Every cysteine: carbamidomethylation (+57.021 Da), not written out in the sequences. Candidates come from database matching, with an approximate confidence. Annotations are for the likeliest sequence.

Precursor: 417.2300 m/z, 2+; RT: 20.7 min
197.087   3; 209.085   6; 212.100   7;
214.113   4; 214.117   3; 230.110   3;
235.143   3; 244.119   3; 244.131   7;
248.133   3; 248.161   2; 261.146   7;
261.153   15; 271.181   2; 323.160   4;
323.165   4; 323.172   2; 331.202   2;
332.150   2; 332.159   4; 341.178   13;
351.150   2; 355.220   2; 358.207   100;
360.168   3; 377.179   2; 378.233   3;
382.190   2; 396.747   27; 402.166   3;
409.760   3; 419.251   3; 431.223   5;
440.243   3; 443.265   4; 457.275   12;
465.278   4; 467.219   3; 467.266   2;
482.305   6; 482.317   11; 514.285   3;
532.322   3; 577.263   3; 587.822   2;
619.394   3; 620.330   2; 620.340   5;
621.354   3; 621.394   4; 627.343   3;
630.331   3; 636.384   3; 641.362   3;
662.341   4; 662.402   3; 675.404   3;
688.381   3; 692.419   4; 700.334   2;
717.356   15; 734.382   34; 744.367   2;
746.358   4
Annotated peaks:
mz,ion
212.100,internal-PN
214.117,b2
244.131,y2-NH3
261.153,y2
341.178,y3-NH3
358.207,y3
377.179,b3
440.243,y4-NH3
457.275,y4
620.340,y5
717.356,y6-NH3
734.382,y6
Interpretation: VNYVPNK
Estimated confidence: 0.98
Also possible: none
Elemental formula: C38H60N10O11
Calculated monoisotopic mass: 832.4443 Da
Error: +1.4 ppm
Explained intensity: 52%
Bond coverage: 5 of 6
Neutral mass: 832.445 Da
Residues the ladder does not order: N6-K7

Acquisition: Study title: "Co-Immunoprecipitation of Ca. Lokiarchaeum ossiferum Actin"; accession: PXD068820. This sample is of Candidatus Lokiarchaeum ossiferum origin. Conditions of this sample: material: formaldehyde-crosslinked cell lysate; treatment: anti-Lokiactin antibody pull-down; extract: immunoprecipitation, on-bead digest. Protease used: trypsin. Instrument | timsTOF HT.